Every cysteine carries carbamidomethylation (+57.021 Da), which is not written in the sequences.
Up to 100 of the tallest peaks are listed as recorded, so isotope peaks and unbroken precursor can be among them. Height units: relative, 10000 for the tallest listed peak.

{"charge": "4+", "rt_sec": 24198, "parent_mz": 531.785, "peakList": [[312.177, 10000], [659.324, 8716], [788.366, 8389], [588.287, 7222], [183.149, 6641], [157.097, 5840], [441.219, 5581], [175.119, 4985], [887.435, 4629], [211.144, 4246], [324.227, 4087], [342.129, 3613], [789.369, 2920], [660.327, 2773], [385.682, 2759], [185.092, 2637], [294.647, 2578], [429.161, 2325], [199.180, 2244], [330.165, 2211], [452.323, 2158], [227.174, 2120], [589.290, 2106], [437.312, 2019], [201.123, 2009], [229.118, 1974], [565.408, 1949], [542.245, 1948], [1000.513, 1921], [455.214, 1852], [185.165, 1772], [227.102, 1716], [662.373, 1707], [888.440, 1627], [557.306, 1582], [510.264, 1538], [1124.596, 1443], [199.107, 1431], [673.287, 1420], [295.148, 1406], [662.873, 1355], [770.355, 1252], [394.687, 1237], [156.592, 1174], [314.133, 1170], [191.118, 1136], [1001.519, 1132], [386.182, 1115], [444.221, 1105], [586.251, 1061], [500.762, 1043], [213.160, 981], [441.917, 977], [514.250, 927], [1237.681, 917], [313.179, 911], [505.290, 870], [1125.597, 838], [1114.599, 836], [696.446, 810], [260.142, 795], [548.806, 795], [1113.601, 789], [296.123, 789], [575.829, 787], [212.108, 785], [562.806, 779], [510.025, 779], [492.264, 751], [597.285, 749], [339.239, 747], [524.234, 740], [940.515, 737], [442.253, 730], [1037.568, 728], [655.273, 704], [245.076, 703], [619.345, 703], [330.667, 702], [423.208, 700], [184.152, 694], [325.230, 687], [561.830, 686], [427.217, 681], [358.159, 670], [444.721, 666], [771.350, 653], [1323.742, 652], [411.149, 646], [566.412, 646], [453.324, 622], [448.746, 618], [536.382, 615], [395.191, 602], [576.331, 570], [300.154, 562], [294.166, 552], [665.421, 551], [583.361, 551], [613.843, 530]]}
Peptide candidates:
1. SPEDLMKPILLVEAFEHR	secure, 99%
Elemental formula: C96H154N24O28S | Calculated monoisotopic mass: 2123.1085 Da | Share of listed intensity explained: 91% | Neutral mass: 2123.111 Da | Order not shown by the fragments: none
Identified fragments:
  175.12 y1 +R
  312.18 y2 +H
  156.59 y2++
  441.22 y3 +E
  588.29 y4 +F
  294.65 y4++
  659.32 y5 +A
  330.17 y5++
  788.37 y6 +E
  394.69 y6++
  887.44 y7 +V
  444.22 y7++
  1000.51 y8 +L
  500.76 y8++
  1113.60 y9 +L
  557.31 y9++
  613.84 y10++ +I
  1323.74 y11 +P
  662.37 y11++
  441.92 y11+++
  510.03 y17++++
  185.09 b2 +SP
  314.13 b3 +E
  429.16 b4 +D
  542.25 b5 +L
  673.29 b6 +M
  1124.60 b10
  562.81 b10++
  1237.68 b11 +L
  619.35 b11++
  294.17 y2-H2O
  423.21 y3-H2O
  212.11 y3-H2O++
  770.36 y6-H2O
  385.68 y6-H2O++
  296.12 b3-H2O
  411.15 b4-H2O
  524.23 b5-H2O
  655.27 b6-H2O
  157.10 a2
  514.25 a5
  183.15 int(PI-CO)
  185.17 int(LV-CO)
  199.11 int(PE-CO)
  199.18 int(IL-CO)
  201.12 int(DL-CO)
  211.14 int(PI)
  213.16 int(LV)
  227.10 int(PE)
  227.17 int(IL)
  229.12 int(DL)
  245.08 int(ED)
  260.14 int(MK)
  300.15 int(VEA)
  324.23 int(PIL)
  339.24 int(KPI)
  342.13 int(PED)
  358.16 int(EDL)
  437.31 int(PILL)
  452.32 int(KPIL)
  455.21 int(PEDL)
  536.38 int(PILLV)
  586.25 int(PEDLM)
  665.42 int(PILLVE)
  184.15 int(PI-CO) iso1
  295.15 y4++ iso1
  313.18 y2 iso1
  325.23 int(PIL) iso1
  330.67 y5++ iso1
  386.18 y6-H2O++ iso1
  395.19 y6++ iso1
  442.25 y11+++ iso1
  444.72 y7++ iso1
  453.32 int(KPIL) iso1
  589.29 y4 iso1
  660.33 y5 iso1
  662.87 y11++ iso1
  789.37 y6 iso1
  888.44 y7 iso1
  1001.52 y8 iso1
  1114.60 y9 iso1
  1125.60 b10 iso1

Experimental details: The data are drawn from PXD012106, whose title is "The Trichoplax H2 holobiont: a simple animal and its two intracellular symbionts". The sample derives from Trichoplax sp. H2. Sample conditions: material: whole animals. Digestion was done with trypsin. These are HCD spectra acquired on Q Exactive.